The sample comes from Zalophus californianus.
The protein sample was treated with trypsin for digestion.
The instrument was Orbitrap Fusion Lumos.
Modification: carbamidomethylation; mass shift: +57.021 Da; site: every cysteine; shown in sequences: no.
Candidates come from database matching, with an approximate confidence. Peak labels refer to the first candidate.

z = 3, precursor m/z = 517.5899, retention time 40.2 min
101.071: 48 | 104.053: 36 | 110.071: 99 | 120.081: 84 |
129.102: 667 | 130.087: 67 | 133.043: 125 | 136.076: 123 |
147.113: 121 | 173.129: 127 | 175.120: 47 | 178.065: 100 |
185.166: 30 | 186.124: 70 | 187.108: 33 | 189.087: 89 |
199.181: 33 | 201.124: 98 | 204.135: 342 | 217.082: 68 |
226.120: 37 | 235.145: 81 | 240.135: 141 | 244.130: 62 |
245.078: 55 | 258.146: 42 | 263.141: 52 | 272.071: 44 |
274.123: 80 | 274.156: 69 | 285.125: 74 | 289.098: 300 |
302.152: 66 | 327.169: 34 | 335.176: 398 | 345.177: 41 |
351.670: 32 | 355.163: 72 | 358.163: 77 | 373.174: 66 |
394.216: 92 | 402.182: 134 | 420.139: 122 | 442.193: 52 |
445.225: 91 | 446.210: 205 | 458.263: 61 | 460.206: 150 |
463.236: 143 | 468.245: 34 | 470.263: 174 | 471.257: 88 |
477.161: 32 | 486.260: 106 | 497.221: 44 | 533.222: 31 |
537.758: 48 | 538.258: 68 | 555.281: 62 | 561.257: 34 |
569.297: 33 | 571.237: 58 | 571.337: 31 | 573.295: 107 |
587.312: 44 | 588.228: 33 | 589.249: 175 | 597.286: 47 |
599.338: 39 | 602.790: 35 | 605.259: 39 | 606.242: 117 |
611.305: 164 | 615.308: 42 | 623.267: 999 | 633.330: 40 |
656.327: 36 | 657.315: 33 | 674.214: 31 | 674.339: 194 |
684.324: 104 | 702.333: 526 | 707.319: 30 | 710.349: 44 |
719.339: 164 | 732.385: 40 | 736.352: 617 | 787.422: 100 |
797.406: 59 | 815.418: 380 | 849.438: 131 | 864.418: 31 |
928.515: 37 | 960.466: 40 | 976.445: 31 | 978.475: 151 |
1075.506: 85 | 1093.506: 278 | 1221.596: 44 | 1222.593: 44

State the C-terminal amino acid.
Lysine [K].

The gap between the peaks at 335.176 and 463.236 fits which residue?
The residue mass of glutamine (Q) is 128.059, which matches the gap of 128.060.

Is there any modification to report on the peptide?
No, none to report.

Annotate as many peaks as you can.
- y1 +K, 147.113
- y2 +G, 204.135
- y3 +M, 335.176
- y4 +Q, 463.236
- y5 +C, 623.267
- y6 +I, 736.352
- y7 +I, 849.438
- y8 +E, 978.475
- y9 +D, 1093.506
- y10 +K, 1221.596
- y10++, 611.305
- y12++ +SE, 719.339
- b2 +IS, 201.124
- b4 +EK, 458.263
- b5 +D, 573.295
- b6 +E, 702.333
- b6++, 351.670
- b7 +I, 815.418
- y1-H2O, 129.102
- y1-NH3, 130.087
- y2-H2O, 186.124
- y2-NH3, 187.108
- y4-H2O, 445.225
- y4-NH3, 446.210
- y5-NH3, 606.242
- y8-H2O, 960.466
- y10-NH3++, 602.790
- b5-H2O, 555.281
- b6-H2O, 684.324
- b7-H2O, 797.406
- a2, 173.129
- a6, 674.339
- a7, 787.422
- internal SE-CO, 189.087
- internal SE, 217.082
- internal EK-H2O, 240.135
- internal KD, 244.130
- internal DE, 245.078
- internal EK, 258.146
- internal IC, 274.123
- internal CQ, 289.098
- internal SEK-H2O, 327.169
- internal SEK, 345.177
- internal EKD-H2O, 355.163
- internal DEI, 358.163
- internal EKD, 373.174
- internal ICQ, 402.182
- internal CQM, 420.139
- internal SEKD, 460.206
- internal CQMG, 477.161
- internal KDEI, 486.260
- internal ICQM, 533.222
- Imm-Q, 101.071
- Imm-M, 104.053
- Imm-C(cam), 133.043
- y10 iso1, 1222.593

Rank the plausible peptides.
ISEKDEIICQMGK [very strong, 99%]